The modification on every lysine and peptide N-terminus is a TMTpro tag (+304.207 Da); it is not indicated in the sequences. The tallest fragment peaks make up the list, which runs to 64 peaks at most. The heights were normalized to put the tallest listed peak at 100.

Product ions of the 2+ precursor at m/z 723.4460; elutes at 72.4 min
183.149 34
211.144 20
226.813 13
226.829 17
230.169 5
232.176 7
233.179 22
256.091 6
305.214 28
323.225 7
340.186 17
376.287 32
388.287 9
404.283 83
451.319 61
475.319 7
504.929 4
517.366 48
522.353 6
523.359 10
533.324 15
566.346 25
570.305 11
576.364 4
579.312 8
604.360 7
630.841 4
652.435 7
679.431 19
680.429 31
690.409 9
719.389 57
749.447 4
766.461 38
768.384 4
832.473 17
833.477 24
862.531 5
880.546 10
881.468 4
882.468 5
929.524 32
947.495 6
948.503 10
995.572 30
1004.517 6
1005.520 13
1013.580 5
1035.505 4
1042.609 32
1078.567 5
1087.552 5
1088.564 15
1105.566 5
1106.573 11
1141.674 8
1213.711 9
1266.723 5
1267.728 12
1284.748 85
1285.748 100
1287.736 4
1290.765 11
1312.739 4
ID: VLYSLDK
ID confidence: high
Modifications: only the fixed ones
Formula: C55[13C]14H114N10[15N]4O18
Precursor error: -0.8 ppm
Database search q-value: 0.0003
Species: Bdellovibrio bacteriovorus
Observed mass: 1444.877 Da
Assignments: 404.283 b1+ | 451.319 y1+ | 517.366 b2+ | 766.461 y4+ | 929.524 y5+ | 1042.609 y6+ | 376.287 a1+ | 680.429 b3+ | 995.572 b6+ | 305.214 whole tag | 566.346 y2+ | 679.431 y3+ | 880.546 b5+ | 652.435 a3+ | 862.531 b5-H2O+ | 749.447 b4-H2O+

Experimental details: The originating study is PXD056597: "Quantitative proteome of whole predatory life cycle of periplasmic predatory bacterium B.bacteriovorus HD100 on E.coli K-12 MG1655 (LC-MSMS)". The biological material was derived from Bdellovibrio bacteriovorus HD100. The proteins underwent trypsin digestion. What were the spectra measured on? Orbitrap Fusion Lumos.